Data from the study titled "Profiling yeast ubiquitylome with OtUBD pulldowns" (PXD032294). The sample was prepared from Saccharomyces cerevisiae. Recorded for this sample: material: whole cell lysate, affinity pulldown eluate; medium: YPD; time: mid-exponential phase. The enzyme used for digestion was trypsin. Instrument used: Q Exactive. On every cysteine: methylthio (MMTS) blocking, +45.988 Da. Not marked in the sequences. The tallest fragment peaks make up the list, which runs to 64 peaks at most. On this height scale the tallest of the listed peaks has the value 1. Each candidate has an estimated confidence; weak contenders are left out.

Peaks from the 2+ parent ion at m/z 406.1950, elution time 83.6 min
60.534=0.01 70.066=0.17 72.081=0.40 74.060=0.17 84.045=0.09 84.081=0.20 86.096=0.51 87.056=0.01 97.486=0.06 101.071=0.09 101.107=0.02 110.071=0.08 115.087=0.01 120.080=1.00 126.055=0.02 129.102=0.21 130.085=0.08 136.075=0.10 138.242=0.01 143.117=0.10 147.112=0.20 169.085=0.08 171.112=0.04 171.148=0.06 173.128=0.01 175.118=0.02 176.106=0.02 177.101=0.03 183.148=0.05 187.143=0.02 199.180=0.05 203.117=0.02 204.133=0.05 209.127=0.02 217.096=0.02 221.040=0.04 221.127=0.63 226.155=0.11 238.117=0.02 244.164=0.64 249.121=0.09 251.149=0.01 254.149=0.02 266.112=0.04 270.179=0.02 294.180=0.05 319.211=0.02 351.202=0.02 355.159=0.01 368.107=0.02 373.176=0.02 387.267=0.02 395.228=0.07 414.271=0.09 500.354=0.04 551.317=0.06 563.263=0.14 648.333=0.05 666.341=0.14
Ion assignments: imm. P (70.066), imm. V (72.081), a1 (74.060), imm. K-NH3 (84.081), imm. K (101.107), imm. F (120.080), y1-H2O (129.102), y1-NH3 (130.085), AV-CO internal (143.117), y1 (147.112), AV internal (171.112), CA internal (221.040), a2 (221.127), y2-H2O (226.155), y2 (244.164), b2 (249.121), FCA internal (368.107), y4 (414.271), y5 (563.263)
Top hit: TFCAVPK, 0.95
PTMs: only the fixed ones | Elemental formula: C36H58N8O9S2 | Matched intensity: 68% | Backbone bonds with an ion: 4 of 6 | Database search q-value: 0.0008 | Protein match: AP-1 complex subunit gamma-1 (APL4, Q12028) | Location: 764-770 | Species: Saccharomyces cerevisiae | Precursor neutral mass: 810.375 Da | Order not fixed by the main ion series: T1-F2, A4-V5